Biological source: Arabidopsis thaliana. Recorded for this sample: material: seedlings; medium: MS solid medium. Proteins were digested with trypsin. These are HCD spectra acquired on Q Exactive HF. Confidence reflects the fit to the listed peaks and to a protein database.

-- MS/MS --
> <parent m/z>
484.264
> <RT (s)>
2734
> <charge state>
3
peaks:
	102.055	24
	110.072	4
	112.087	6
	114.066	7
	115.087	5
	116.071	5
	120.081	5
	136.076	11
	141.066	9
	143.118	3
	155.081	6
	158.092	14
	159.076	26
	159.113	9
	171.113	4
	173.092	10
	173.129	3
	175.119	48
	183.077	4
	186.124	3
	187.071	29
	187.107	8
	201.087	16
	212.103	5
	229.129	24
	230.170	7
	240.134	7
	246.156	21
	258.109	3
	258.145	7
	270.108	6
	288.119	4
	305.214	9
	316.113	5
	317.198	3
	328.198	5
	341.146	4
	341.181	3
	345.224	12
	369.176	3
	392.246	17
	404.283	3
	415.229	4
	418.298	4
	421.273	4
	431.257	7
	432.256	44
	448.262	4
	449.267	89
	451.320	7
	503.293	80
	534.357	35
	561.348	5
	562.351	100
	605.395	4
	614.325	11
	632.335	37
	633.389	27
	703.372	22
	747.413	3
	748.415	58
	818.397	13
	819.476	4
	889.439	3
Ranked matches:
  [TMTpro]-SGLADAEASVAR [99%]
PTMs: a TMTpro tag on the N-terminus
Matched intensity: 89%
Backbone bonds with an ion: 11 of 11
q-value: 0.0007
Identified fragments: E immonium at 102.055 | R-17 immonium at 112.087 | int. AS-18 at 141.066 | int. GL-28 at 143.118 | y1-17 at 158.092 | int. AS at 159.076 | int. SV-28 at 159.113 | int. GL at 171.113 | int. AE-28 at 173.092 | y1 at 175.119 | int. AE-18 at 183.077 | int. AD at 187.071 | int. SV at 187.107 | int. AE at 201.087 | y2-17 at 229.129 | int. ASV-18 at 240.134 | y2 at 246.156 | int. ADA at 258.109 | int. ASV at 258.145 | int. EAS-18 at 270.108 | int. EAS at 288.119 | tag ion at 305.214 | int. DAE at 316.113 | y3-17 at 328.198 | y3 at 345.224 | b1 at 392.246 | y4-17 at 415.229 | a2 at 421.273 | b2-18 at 431.257 | y4 at 432.256 | b2 at 449.267 | y5 at 503.293 | a3 at 534.357 | b3 at 562.351 | a4 at 605.395 | y6-18 at 614.325 | y6 at 632.335 | b4 at 633.389 | y7 at 703.372 | b5 at 748.415 | y8 at 818.397 | y9 at 889.439